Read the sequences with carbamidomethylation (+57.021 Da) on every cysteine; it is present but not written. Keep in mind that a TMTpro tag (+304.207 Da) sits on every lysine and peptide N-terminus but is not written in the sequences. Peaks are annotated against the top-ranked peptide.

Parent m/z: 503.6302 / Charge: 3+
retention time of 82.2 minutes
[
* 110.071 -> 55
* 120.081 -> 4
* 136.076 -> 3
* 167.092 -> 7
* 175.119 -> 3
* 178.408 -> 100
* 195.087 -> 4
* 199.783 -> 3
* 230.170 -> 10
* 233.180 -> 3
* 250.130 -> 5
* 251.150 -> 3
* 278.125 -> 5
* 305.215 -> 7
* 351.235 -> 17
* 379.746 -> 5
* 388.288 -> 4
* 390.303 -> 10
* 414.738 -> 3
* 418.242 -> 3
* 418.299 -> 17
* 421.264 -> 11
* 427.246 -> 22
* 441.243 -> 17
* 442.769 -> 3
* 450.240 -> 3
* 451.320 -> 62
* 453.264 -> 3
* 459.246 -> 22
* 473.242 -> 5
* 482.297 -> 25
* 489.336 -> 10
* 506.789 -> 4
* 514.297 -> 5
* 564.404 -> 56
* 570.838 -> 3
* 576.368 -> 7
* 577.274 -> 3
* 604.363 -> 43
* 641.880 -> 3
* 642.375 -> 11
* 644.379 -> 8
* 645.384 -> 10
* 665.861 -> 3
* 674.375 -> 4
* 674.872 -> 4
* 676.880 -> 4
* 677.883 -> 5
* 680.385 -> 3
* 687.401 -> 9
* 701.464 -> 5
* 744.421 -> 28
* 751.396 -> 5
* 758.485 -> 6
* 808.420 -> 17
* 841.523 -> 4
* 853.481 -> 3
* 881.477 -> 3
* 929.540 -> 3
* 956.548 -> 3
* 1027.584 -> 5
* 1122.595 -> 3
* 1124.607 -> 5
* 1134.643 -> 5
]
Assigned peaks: 451.320 [y1] | 564.404 [y2] | 701.464 [y3] | 351.235 [y3 2+] | 758.485 [y4] | 379.746 [y4 2+] | 453.264 [y5 2+] | 418.299 [b1] | 489.336 [b2] | 604.363 [b3] | 751.396 [b4] | 808.420 [b5] | 473.242 [b6 2+] | 841.523 [y5-CH4SO] | 421.264 [y5-CH4SO 2+] | 956.548 [y6-CH4SO] | 1027.584 [y7-CH4SO] | 687.401 [b4-CH4SO] | 744.421 [b5-CH4SO] | 881.477 [b6-CH4SO] | 390.303 [a1] | 576.368 [a3] | 482.297 [precursor-CH4SO 3+] | 167.092 [internal GH-CO] | 195.087 [internal GH] | 251.150 [internal HL] | 110.071 [immonium H] | 305.215 [cleaved tag]
Leading candidate: IADM[Oxidation]GHLK, probability 0.99
Mods: oxidation on M4
Formula: C54[13C]14H115N13[15N]4O18S
Mass error: +0.7 ppm
Intensity explained: 59%
From protein: Proliferating cell nuclear antigen (PCNA, P12004)
Residues: 241-248
Protein's organism: Homo sapiens
Stretches of unproven order: none

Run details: The sample was taken from Homo sapiens. Proteins were digested with trypsin. Fragmentation was carried out by HCD, with Orbitrap Fusion Lumos as the instrument.